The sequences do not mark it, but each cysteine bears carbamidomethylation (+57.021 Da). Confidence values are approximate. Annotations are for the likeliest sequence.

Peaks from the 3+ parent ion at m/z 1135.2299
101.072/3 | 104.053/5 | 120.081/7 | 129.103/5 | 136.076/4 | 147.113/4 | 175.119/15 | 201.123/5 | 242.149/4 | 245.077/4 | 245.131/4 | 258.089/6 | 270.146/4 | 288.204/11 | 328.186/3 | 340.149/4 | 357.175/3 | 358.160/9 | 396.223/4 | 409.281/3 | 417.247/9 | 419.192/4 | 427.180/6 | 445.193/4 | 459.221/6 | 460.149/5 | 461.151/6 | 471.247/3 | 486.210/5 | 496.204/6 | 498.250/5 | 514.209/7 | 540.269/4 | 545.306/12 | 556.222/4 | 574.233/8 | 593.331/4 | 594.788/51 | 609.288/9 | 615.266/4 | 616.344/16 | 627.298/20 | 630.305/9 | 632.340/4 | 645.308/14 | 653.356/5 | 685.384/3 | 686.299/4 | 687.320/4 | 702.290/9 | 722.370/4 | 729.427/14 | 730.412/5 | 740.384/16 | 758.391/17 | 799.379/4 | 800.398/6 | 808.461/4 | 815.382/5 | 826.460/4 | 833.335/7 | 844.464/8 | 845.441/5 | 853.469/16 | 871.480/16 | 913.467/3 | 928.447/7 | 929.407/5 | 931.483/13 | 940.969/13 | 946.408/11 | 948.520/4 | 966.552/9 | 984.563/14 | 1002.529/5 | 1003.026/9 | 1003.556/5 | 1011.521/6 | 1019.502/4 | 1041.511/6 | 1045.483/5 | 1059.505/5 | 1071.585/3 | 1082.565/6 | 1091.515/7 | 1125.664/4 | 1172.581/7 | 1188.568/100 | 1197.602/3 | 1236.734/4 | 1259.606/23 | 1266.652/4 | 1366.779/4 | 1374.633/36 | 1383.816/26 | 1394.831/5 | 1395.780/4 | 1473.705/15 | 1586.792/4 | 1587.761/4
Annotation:
m/z 175.119: y1
m/z 288.204: y2
m/z 417.247: y3
m/z 545.306: y4
m/z 616.344: y5
m/z 729.427: y6
m/z 844.464: y7
m/z 931.483: y8
m/z 1091.515: y9
m/z 1188.568: y10
m/z 594.788: y10²⁺
m/z 1259.606: y11
m/z 630.305: y11²⁺
m/z 1374.633: y12
m/z 1473.705: y13
m/z 1586.792: y14
m/z 245.077: b2
m/z 358.160: b3
m/z 445.193: b4
m/z 645.308: b6
m/z 758.391: b7
m/z 871.480: b8
m/z 984.563: b9
m/z 1071.585: b10
m/z 913.467: y8-H2O
m/z 340.149: b3-H2O
m/z 427.180: b4-H2O
m/z 514.209: b5-H2O
m/z 627.298: b6-H2O
m/z 740.384: b7-H2O
m/z 853.469: b8-H2O
m/z 966.552: b9-H2O
m/z 201.123: LS internal
m/z 242.149: LQ internal
m/z 245.131: ML internal
m/z 258.089: PC internal
m/z 328.186: LVD internal
m/z 357.175: DLQ internal
m/z 460.149: PCSD internal
m/z 461.151: SEED internal
m/z 101.072: immonium Q
m/z 104.053: immonium M
Peptide matches:
1. EDLSSIILLSEEDLQMLVDAPCSDLAQELR at M+1 (prob. 90%)
Chemical formula: C144H240N36O54S2 | Cleavages seen: 22 of 29

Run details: Species: Homo sapiens. Experimental condition: material: cell line; strain: SNU119. Digestion of the proteins employed trypsin. The spectra were recorded with HCD fragmentation.